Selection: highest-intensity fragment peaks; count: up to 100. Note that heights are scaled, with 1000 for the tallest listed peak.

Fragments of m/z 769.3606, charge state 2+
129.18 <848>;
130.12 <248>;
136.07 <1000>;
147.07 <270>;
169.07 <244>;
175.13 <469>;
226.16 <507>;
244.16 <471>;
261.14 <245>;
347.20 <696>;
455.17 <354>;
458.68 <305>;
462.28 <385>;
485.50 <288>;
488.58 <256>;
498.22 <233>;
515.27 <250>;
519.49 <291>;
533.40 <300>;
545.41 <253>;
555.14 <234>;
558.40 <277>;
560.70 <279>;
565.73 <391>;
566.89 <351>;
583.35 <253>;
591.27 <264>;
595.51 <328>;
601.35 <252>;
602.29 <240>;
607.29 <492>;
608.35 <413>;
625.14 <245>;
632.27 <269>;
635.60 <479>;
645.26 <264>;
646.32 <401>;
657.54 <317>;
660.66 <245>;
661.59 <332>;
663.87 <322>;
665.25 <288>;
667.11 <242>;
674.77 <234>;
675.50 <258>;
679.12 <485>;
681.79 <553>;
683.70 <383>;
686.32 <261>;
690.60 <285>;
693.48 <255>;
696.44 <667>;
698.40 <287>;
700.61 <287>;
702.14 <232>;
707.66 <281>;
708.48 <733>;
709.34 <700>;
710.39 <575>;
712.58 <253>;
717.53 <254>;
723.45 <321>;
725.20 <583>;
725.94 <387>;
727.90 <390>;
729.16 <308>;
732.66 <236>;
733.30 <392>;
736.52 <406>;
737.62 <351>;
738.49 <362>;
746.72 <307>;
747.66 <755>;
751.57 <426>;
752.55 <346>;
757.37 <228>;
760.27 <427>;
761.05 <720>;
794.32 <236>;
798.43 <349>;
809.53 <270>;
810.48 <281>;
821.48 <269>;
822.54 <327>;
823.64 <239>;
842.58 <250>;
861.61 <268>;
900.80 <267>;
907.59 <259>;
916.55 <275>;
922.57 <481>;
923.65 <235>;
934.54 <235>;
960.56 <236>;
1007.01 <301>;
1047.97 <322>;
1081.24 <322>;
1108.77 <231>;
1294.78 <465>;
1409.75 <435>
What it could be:
* KDGEGELIYAN(+0.98)GDR	very high, 98%
Modifications: deamidation on N11
Intensity explained: 22%
Order taken from the database: G3-E4, G5-E6, G12-D13
Identified fragments: 136.07 [imm(Y)] | 347.20 [y3] | 696.44 [y6] | 226.16 [b2-H2O] | 922.57 [y8] | 244.16 [b2] | 175.13 [y1] | 1294.78 [y12] | 1409.75 [y13] | 760.27 [precursor-H2O++] | 462.28 [y4] | 533.40 [y5] | 809.53 [y7] | 842.58 [b8] | 515.27 [y5-H2O] | 923.65 [y8 M+1] | 555.14 [y10++] | 1108.77 [y10]

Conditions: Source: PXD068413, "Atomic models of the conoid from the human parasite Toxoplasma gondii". Sample origin: Toxoplasma gondii. Proteins were subjected to digestion with trypsin. Instrument for these spectra: Orbitrap Eclipse. Fragment m/z values are accurate only to about 0.5.